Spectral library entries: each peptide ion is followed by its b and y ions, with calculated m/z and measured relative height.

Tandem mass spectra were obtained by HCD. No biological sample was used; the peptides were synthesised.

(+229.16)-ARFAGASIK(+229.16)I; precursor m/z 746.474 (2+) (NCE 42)
301.207	59	b1
457.308	94	b2
489.360	100	y2
596.374	10	y9++
602.444	22	y3
604.377	18	b3
675.414	15	b4
680.927	79	b9++
689.476	45	y4
732.435	20	b5
760.513	15	y5
803.473	13	b6
817.534	38	y6
888.572	33	y7
890.505	35	b7
1003.589	50	b8
1035.640	38	y8

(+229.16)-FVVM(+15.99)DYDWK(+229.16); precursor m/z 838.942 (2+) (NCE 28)
376.276	16	y1
377.239	31	b1
476.307	32	b2
562.355	100	y2
575.375	24	b3
677.382	7	y3
722.411	5	b4
837.438	20	b5
840.445	30	y4
955.472	7	y5
1000.501	1	b6
1102.508	4	y6
1115.528	24	b7
1201.576	5	y7
1300.645	3	y8

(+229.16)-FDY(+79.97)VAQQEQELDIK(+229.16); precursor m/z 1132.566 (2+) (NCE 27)
376.276	76	y1
377.239	14	b1
489.360	100	y2
492.266	49	b2
604.387	28	y3
717.471	23	y4
735.295	15	b3
834.364	28	b4
905.401	27	b5
974.572	13	y6
1033.459	22	b6
1103.615	20	y7
1161.518	16	b7
1231.673	19	y8
1290.561	18	b8
1359.732	12	y9
1418.619	10	b9
1430.769	23	y10
1547.662	15	b10
1660.746	16	b11
1775.773	46	b12
1888.857	19	b13

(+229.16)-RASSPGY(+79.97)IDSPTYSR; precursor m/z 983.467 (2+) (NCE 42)
175.119	44	y1
262.151	16	y2
386.271	35	b1
413.190	1	y7++
425.214	9	y3
457.308	7	b2
514.742	13	b7++
526.262	3	y4
544.340	9	b3
623.315	25	y5
628.797	14	b9++
631.372	12	b4
668.284	1	y11++
672.313	3	b10++
710.347	100	y6
728.425	1	b5
785.447	4	b6
825.374	3	y7
938.458	2	y8
1028.476	4	b7
1141.560	4	b8
1256.587	13	b9
1335.562	3	y11
1343.619	2	b10

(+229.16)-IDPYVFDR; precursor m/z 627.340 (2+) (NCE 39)
175.119	61	y1
290.146	3	y2
343.254	18	b1
437.214	3	y3
458.281	94	b2
536.283	3	y4
555.334	9	b3
699.346	1	y5
718.397	21	b4
796.399	100	y6
817.466	14	b5
911.426	4	y7
964.534	1	b6
1079.561	6	b7

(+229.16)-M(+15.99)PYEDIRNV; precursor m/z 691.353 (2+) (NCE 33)
377.206	19	b1
501.314	100	y4
575.792	6	b7++
616.341	6	y5
881.391	26	b5
1005.500	16	y8

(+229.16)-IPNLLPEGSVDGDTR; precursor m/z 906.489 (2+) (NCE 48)
175.119	19	y1
276.167	100	y2
343.254	30	b1
440.307	1	b2
448.215	14	y4
554.350	9	b3
563.242	1	y5
667.434	3	b4
806.364	3	y8
1032.459	2	y10

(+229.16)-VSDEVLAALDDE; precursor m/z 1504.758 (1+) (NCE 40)
263.087	1	y2
329.239	27	b1
416.271	11	b2
531.298	100	b3
660.340	98	b4
759.409	39	b5
872.493	18	b6
943.530	6	b7

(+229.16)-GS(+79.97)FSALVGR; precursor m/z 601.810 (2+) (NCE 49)
175.119	100	y1
232.140	31	y2
287.192	33	b1
331.209	20	y3
444.293	14	y4
454.190	4	b2
515.330	13	y5
602.362	17	y6
688.290	4	b4
749.430	11	y7

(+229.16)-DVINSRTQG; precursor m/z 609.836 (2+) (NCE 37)
204.098	10	y2
305.146	8	y3
345.197	76	b1
444.266	56	b2
457.766	32	b6++
461.247	4	y4
508.290	6	b7++
548.279	12	y5
557.350	68	b3
572.320	14	b8++
662.322	20	y6
671.393	47	b4
758.425	25	b5
775.406	35	y7
874.474	100	y8

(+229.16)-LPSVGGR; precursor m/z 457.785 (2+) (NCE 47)
175.119	100	y1
232.140	7	y2
289.162	19	y3
343.254	76	b1
388.230	10	y4
440.307	6	b2
475.262	9	y5
527.339	30	b3
572.315	45	y6